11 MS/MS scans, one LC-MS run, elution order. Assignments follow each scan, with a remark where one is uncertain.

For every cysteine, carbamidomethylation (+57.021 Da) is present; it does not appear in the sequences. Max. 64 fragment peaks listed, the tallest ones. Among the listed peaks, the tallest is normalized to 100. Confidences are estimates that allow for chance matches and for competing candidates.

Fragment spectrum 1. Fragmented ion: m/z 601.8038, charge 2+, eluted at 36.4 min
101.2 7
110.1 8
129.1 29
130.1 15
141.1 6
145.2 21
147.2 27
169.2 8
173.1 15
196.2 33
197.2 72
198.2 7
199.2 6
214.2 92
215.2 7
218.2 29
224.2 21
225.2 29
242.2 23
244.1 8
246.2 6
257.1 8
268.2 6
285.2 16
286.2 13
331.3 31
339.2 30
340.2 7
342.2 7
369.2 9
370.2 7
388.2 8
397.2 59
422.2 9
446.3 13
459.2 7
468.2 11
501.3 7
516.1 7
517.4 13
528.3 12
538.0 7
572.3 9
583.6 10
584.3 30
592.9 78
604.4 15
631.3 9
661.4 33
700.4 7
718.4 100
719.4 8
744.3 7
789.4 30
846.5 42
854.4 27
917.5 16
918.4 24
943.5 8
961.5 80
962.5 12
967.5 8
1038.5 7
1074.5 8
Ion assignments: 147.2 is y1; 218.2 is y2; 331.3 is y3; 446.3 is y4; 517.4 is y5; 604.4 is y6; 661.4 is y7; 718.4 is y8; 789.4 is y9; 846.5 is y10; 961.5 is y11; 1074.5 is y12; 538.0 is y12^2+; 242.2 is b2; 129.1 is y1-H2O; 700.4 is y8-H2O; 943.5 is y11-H2O; 224.2 is b2-H2O; 225.2 is b2-NH3; 339.2 is b3-H2O; 397.2 is b4-NH3; 468.2 is b5-NH3; 854.4 is b10-H2O; 967.5 is b11-H2O; 1038.5 is b12-H2O; 101.2 is a1; 214.2 is a2; 592.9 is precursor-H2O^2+; 719.4 is y8 isotope; 962.5 is y11 isotope
Candidate sequences:
1) QLN[+0.9840]GAGGSADLAK	0.99
Chemical formula: C49H83N15O20
Precursor error: -0.7 ppm
Order not shown by the fragments: none

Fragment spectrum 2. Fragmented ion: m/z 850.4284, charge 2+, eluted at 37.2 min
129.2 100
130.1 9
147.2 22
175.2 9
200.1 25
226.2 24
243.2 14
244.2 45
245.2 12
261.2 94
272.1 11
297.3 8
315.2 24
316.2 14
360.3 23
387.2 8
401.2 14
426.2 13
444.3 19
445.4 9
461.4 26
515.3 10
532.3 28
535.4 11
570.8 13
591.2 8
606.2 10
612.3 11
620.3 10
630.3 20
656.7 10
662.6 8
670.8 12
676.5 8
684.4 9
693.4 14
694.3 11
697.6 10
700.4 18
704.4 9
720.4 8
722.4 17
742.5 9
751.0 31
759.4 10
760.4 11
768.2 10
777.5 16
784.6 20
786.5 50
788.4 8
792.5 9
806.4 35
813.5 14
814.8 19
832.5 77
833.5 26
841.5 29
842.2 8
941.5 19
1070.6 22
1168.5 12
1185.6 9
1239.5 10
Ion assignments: 147.2 is y1; 261.2 is y2; 360.3 is y3; 461.4 is y4; 532.3 is y5; 813.5 is y8; 941.5 is y9; 1070.6 is y10; 1185.6 is y11; 693.4 is y13^2+; 751.0 is y14^2+; 200.1 is b2; 315.2 is b3; 444.3 is b4; 515.3 is b5; 630.3 is b6; 759.4 is b7; 1168.5 is b11; 1239.5 is b12; 777.5 is b15^2+; 129.2 is y1-H2O; 243.2 is y2-H2O; 244.2 is y2-NH3; 297.3 is b3-H2O; 426.2 is b4-H2O; 612.3 is b6-H2O; 841.5 is precursor-H2O^2+
Candidate sequences:
1) AKDEADEKD[-18.0106]AIATVNK	0.85
2) other	0.15
Chemical formula: C71H118N20O28
Precursor error: -0.1 ppm
Order not shown by the fragments: A1-K2, D9-I11

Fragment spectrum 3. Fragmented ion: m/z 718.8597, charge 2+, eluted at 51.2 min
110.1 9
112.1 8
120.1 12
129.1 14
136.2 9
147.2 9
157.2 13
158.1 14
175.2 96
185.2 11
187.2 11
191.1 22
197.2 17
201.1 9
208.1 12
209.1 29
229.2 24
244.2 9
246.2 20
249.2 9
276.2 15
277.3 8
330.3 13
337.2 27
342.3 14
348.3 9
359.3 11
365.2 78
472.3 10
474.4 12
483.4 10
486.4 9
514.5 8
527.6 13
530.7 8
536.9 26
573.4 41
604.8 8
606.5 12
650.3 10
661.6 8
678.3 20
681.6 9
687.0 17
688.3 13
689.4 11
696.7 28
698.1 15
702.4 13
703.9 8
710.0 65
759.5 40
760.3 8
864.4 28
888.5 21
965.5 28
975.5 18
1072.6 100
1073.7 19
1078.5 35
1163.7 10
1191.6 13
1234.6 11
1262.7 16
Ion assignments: 175.2 is y1; 246.2 is y2; 359.3 is y3; 472.3 is y4; 573.4 is y5; 702.4 is y6; 759.5 is y7; 888.5 is y8; 975.5 is y9; 1072.6 is y10; 536.9 is y10^2+; 209.1 is b2; 365.2 is b3; 678.3 is b6; 864.4 is b8; 965.5 is b9; 483.4 is b9^2+; 1078.5 is b10; 1191.6 is b11; 1262.7 is b12; 157.2 is y1-H2O; 158.1 is y1-NH3; 229.2 is y2-NH3; 342.3 is y3-NH3; 191.1 is b2-H2O; 348.3 is b3-NH3; 337.2 is a3; 650.3 is a6; 1234.6 is a12; 710.0 is precursor-H2O^2+; 760.3 is y7 isotope; 1073.7 is y10 isotope
Candidate sequences:
1) EGRPSEGETLIAR, carrying a sodium ion in place of a proton (+21.982 Da) at an undetermined site	0.90

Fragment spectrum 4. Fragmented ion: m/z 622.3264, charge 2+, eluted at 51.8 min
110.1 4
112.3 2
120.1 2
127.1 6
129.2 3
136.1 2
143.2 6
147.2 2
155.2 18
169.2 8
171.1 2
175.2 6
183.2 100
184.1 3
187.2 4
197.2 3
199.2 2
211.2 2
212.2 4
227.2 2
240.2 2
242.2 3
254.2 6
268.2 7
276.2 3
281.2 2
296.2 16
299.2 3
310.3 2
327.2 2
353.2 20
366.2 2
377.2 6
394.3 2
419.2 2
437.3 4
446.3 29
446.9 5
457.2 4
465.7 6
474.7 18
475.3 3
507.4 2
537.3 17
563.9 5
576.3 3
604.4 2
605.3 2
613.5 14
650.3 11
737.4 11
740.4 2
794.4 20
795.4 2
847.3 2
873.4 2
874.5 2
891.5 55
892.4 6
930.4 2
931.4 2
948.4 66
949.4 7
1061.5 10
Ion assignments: 175.2 is y1; 276.2 is y2; 377.2 is y3; 537.3 is y4; 650.3 is y5; 737.4 is y6; 794.4 is y7; 891.5 is y8; 446.3 is y8^2+; 948.4 is y9; 474.7 is y9^2+; 1061.5 is y10; 183.2 is b2; 296.2 is b3; 353.2 is b4; 507.4 is b6; 873.4 is y8-H2O; 930.4 is y9-H2O; 931.4 is y9-NH3; 576.3 is b7-H2O; 155.2 is a2; 268.2 is a3; 613.5 is precursor-H2O^2+; 795.4 is y7 isotope; 892.4 is y8 isotope; 949.4 is y9 isotope
Candidate sequences:
1) [+26.0157]-VGIGPGSICTTR	0.90
Precursor error: -0.7 ppm
Order not shown by the fragments: V1-G2

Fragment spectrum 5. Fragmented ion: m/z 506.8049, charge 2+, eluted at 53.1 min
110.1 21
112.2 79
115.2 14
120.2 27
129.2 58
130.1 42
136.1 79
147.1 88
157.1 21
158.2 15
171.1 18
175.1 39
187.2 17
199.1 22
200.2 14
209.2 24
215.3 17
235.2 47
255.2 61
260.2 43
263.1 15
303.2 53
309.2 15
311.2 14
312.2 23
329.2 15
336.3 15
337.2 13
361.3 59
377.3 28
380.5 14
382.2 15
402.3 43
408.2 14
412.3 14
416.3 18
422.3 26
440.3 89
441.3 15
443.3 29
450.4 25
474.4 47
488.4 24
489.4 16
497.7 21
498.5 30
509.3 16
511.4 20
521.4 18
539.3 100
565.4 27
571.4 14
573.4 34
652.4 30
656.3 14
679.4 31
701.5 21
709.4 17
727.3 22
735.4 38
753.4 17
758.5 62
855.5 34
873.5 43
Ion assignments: 147.1 is y1; 260.2 is y2; 361.3 is y3; 474.4 is y4; 573.4 is y5; 701.5 is y6; 758.5 is y7; 873.5 is y8; 255.2 is b2; 312.2 is b3; 440.3 is b4; 539.3 is b5; 652.4 is b6; 753.4 is b7; 129.2 is y1-H2O; 422.3 is b4-H2O; 521.4 is b5-H2O; 112.2 is a1; 511.4 is a5; 497.7 is precursor-H2O^2+; 441.3 is b4 isotope
Candidate sequences:
1) [+26.0157]-IDGQVITIK	0.90
Precursor error: -1.2 ppm
Order not shown by the fragments: none

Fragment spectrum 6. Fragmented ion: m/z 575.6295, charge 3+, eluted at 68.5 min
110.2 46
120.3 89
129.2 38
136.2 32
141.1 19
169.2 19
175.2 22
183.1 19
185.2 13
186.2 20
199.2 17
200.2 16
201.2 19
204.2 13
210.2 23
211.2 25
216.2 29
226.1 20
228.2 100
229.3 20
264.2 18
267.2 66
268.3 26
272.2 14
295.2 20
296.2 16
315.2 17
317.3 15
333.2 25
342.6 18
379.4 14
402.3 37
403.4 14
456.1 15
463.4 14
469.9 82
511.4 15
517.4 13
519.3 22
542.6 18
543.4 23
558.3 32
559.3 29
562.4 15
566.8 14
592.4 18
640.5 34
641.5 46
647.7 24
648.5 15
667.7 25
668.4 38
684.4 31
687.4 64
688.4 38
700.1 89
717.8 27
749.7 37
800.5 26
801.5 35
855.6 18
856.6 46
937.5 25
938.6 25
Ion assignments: 175.2 is y1; 402.3 is y4; 517.4 is y5; 687.4 is y7; 800.5 is y8; 937.5 is y9; 592.4 is y11^2+; 700.1 is y13^2+; 749.7 is y14^2+; 228.2 is b2; 641.5 is b6; 463.4 is b8^2+; 110.2 is immonium H; 403.4 is y4 isotope
Candidate sequences:
1) [+42.0106]-ANVSQVM[+15.9949]HIIGDVAGR	0.75
2) other	0.25

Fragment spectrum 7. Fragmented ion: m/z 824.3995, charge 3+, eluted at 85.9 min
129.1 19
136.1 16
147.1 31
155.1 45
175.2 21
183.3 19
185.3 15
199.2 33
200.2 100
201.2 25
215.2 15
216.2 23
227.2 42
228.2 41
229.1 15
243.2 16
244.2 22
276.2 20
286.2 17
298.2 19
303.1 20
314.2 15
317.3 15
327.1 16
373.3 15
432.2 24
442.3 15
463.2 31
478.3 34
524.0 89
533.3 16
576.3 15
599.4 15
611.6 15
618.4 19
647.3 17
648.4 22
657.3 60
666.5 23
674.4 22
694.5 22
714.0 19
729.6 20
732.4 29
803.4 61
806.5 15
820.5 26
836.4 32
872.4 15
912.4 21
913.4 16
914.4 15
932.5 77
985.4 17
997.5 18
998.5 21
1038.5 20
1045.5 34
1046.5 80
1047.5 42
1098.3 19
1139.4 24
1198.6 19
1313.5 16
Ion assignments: 147.1 is y1; 648.4 is y5; 806.5 is y7; 647.3 is y12^2+; 912.4 is b17^2+; 129.1 is y1-H2O; 243.2 is y2-NH3; 373.3 is y3-H2O; 298.2 is b3-NH3; 200.2 is a2; 618.4 is b11^2+ or y11^2+
Candidate sequences:
1) NISKNM[+15.9949]QNTMGQVTTSAEQMLK via the M+1 peak	0.30
2) other	0.70

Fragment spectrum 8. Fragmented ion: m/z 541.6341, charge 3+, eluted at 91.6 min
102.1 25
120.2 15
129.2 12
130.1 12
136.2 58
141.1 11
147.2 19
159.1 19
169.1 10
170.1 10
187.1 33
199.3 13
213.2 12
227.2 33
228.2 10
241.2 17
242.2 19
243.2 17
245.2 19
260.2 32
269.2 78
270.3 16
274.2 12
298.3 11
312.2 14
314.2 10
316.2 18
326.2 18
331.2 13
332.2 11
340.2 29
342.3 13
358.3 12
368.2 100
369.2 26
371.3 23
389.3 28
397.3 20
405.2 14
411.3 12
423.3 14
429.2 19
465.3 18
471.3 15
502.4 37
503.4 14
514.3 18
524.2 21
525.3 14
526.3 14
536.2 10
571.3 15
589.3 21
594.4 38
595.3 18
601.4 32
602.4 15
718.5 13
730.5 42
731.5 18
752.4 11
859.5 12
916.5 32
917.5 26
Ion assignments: 147.2 is y1; 260.2 is y2; 389.3 is y3; 502.4 is y4; 601.4 is y5; 730.5 is y6; 859.5 is y7; 916.5 is y8; 269.2 is b2; 368.2 is b3; 465.3 is b4; 594.4 is b5; 129.2 is y1-H2O; 371.3 is y3-H2O; 241.2 is a2; 340.2 is a3; 369.2 is b3 isotope; 503.4 is y4 isotope; 595.3 is b5 isotope; 602.4 is y5 isotope; 731.5 is y6 isotope
Candidate sequences:
1) [+26.0157]-IEVPEIGEEVIEIK	0.45
2) [+26.0157]-IEVPEIGEEVLEIK	0.45

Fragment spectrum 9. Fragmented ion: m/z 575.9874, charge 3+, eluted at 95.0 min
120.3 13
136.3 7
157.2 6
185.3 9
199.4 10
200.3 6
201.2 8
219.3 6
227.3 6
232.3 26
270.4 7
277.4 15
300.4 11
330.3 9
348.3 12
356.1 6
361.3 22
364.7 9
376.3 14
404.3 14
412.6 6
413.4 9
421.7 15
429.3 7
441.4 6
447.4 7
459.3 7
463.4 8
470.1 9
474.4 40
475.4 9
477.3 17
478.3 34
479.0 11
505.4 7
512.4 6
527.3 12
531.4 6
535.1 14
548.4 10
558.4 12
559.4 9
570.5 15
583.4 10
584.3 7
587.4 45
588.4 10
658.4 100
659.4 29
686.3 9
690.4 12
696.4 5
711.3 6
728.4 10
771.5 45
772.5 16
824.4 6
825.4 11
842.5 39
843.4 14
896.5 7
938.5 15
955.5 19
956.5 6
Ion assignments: 232.3 is y2; 361.3 is y3; 474.4 is y4; 587.4 is y5; 658.4 is y6; 771.5 is y7; 270.4 is b2; 441.4 is b4; 300.4 is b6^2+; 728.4 is b7; 364.7 is b7^2+; 842.5 is b8; 421.7 is b8^2+; 955.5 is b9; 478.3 is b9^2+; 535.1 is b10^2+; 570.5 is b11^2+; 157.2 is y1-H2O; 711.3 is b7-NH3; 824.4 is b8-H2O; 825.4 is b8-NH3; 938.5 is b9-NH3; 475.4 is y4 isotope; 588.4 is y5 isotope; 659.4 is y6 isotope; 772.5 is y7 isotope; 843.4 is b8 isotope; 956.5 is b9 isotope
Candidate sequences:
1) [+27.9949]-LKGNTGENLLALLEGR	0.65
2) other	0.35

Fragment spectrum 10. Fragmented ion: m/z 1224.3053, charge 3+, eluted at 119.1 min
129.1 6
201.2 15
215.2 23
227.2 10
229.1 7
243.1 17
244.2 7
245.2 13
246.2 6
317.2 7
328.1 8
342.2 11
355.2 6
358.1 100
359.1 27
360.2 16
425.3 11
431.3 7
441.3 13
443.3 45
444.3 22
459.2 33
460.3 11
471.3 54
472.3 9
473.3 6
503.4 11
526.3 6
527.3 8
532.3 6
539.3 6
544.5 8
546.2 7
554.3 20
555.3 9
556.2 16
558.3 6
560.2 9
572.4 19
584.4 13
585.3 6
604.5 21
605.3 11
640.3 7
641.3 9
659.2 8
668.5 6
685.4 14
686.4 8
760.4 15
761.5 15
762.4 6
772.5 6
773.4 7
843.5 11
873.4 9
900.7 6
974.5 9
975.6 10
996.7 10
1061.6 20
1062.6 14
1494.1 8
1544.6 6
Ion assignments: 503.4 is y5; 604.5 is y6; 760.4 is y8; 873.4 is y9; 974.5 is y10; 1061.6 is y11; 900.7 is y19^2+; 1494.1 is y30^2+; 1544.6 is y31^2+; 243.1 is b2; 358.1 is b3; 471.3 is b4; 584.4 is b5; 685.4 is b6; 129.1 is y1-H2O; 215.2 is a2; 443.3 is a4; 359.1 is b3 isotope; 472.3 is b4 isotope; 585.3 is b5 isotope; 1062.6 is y11 isotope
Candidate sequences:
1) LEDIITPM[+15.9949]DVSIIGCVVN[+0.9840]GPGEALVSTLGVTGGNKK	0.25
2) LEDLITPM[+15.9949]DVSIIGCVVN[+0.9840]GPGEALVSTLGVTGGNKK	0.25
3) LEDIITPM[+15.9949]DVSIIGCVVNGPGEALVSTLGVTGGNKK via the M+1 peak	0.15
4) other	0.35

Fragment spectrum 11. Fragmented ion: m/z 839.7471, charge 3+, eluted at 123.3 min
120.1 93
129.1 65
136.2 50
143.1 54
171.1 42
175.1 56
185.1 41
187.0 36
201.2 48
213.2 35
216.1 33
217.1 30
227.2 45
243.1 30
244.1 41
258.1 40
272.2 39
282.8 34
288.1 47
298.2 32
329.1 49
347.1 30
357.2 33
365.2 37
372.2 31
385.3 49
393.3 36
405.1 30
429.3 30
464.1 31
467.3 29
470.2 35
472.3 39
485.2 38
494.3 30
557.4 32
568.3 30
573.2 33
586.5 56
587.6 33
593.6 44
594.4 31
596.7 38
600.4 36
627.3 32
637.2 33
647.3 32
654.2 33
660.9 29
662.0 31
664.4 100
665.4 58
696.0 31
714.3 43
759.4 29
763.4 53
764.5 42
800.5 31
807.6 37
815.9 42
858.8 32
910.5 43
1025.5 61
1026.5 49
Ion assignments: no assignments
Candidate sequences: no confident match

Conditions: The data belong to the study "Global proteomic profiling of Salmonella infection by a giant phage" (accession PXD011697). Sample conditions: organism: Salmonella enterica serovar Typhimurium; material: cells; medium: M9CA medium with glucose. The protease here was trypsin. The measurements were made on Orbitrap Fusion Lumos. Fragment tolerance: 0.5 m/z.